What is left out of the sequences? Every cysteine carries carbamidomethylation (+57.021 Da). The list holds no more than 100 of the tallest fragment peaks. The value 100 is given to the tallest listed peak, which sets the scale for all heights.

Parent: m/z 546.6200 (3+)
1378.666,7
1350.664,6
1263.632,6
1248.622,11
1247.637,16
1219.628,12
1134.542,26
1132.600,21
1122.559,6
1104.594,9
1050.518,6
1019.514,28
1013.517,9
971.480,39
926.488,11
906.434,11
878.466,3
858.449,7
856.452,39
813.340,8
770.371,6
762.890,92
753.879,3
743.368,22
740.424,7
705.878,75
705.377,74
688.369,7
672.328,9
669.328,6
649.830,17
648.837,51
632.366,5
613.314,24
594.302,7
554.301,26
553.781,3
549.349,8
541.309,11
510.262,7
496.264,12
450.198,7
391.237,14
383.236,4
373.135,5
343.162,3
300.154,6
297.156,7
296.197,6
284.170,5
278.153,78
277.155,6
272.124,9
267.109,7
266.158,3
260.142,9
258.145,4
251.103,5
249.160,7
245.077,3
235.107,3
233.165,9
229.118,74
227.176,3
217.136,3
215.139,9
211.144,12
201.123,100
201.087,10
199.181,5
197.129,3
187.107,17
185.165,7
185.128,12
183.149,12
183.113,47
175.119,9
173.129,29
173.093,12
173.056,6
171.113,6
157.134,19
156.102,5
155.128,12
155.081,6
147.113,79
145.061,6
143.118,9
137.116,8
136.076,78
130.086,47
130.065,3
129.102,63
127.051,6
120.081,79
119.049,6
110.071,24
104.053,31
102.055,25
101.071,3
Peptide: LDLAGRELTDYLMK
Estimated probability: 90%
Formula: C72H120N18O23S; Precursor error: -6.9 ppm; Observed mass: 1636.838 Da; Order taken from the database: G5-L8
Matched peaks: y1 at 147.113; y2 at 278.153; y3 at 391.237; y4 at 554.301; y5 at 669.328; y6 at 770.371; y10++ at 613.314; y11++ at 648.837; y12++ at 705.377; y13++ at 762.890; b2 at 229.118; b11 at 1247.637; y1-H2O at 129.102; y1-NH3 at 130.086; y2-H2O at 260.142; y13-H2O++ at 753.879; a2 at 201.123; a11 at 1219.628; int LA-CO at 157.134; int LA at 185.128; int LT-H2O at 197.129; int LT at 215.139; int YL-CO at 249.160; int YL at 277.155; int DLA at 300.154; imm E at 102.055; imm M at 104.053; imm Y at 136.076; y12++ M+1 at 705.878

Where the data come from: The sample was obtained from Homo sapiens. Sample details: material: formalin-fixed paraffin-embedded tumor tissue; clinical group: diffuse large B-cell lymphoma; mixed: patient tumor and super-SILAC cell line standard; extract: tryptic peptides, strong anion exchange fractionation. For digestion, trypsin was used. Which fragmentation method? HCD.